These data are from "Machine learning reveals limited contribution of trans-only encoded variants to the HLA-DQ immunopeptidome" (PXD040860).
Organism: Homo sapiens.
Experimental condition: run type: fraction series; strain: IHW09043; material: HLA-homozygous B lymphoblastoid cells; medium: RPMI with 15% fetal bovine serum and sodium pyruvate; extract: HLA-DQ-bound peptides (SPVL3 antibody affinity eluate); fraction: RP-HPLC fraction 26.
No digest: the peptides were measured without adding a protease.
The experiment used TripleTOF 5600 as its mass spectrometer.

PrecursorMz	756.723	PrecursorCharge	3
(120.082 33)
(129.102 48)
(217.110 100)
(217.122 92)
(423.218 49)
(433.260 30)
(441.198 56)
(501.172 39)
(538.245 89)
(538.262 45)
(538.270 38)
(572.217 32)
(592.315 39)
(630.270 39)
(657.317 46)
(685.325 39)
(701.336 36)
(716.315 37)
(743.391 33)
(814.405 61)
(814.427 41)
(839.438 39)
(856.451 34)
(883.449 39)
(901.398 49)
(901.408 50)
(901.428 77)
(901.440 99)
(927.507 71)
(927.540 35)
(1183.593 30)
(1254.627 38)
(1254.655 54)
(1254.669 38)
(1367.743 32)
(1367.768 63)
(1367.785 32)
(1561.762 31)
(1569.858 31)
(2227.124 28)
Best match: APPSYGQLIAQGAIPPVEDFPT
Estimated confidence: fairly confident
Modifications: none
Monoisotopic mass: 2267.1474 Da
Explained intensity: 31%
Bonds covered: 7 of 21
Source protein: Low-density lipoprotein receptor-related protein 10 (LRP10, Q7Z4F1)
Protein positions: 492-513
Order not fixed by the main ion series: A1-Q7, A10-G12, P15-F20, P21-T22
Interpreted peaks:
| m/z | ion |
|---|---|
| 217.122 | y2 |
| 901.428 | y8 |
| 927.507 | b9 |
| 814.405 | b8 |
| 441.198 | PVED internal |
| 1254.655 | b13 |
| 685.325 | PPVEDF internal |
| 701.336 | b7 |
| 120.082 | F immonium |
| 1367.743 | b14 |
| 1183.593 | b12 |